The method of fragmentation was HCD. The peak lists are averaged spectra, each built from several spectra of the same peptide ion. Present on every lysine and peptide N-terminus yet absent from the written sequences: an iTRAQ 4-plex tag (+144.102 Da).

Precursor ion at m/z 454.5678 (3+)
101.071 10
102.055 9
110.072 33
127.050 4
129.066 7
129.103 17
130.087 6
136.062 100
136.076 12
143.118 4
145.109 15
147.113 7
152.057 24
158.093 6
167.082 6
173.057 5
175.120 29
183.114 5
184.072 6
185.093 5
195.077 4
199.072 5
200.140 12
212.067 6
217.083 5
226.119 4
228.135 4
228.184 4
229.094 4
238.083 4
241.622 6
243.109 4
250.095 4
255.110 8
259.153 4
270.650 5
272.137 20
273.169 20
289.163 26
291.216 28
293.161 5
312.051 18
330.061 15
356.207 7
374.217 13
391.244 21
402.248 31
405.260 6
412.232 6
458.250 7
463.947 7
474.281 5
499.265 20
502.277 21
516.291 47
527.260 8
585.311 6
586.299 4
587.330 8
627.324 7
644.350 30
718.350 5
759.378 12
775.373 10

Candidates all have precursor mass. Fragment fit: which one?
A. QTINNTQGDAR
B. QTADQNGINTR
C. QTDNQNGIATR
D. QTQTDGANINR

Choice D (QTQTDGANINR). Counting the matched b and y ions gives 3 for A, 3 for B, 4 for C and 12 for D.

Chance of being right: 99%
Identified fragments: {"101.071": "immonium Q", "129.066": "internal-GA", "145.109": "whole tag", "158.093": "y1-NH3", "173.057": "internal-DG", "175.120": "y1", "199.072": "internal-TD-H2O", "200.140": "internal-NI-CO", "217.083": "internal-TD", "228.135": "internal-NI", "243.109": "internal-GAN", "272.137": "y2-NH3", "273.169": "b1", "289.163": "y2", "356.207": "b2-H2O", "374.217": "b2", "402.248": "y3", "474.281": "a3", "499.265": "y4-NH3", "502.277": "b3", "516.291": "y4", "585.311": "b4-H2O", "586.299": "b4-NH3", "587.330": "y5", "627.324": "y6-NH3", "644.350": "y6", "718.350": "b5", "759.378": "y7", "775.373": "b6"}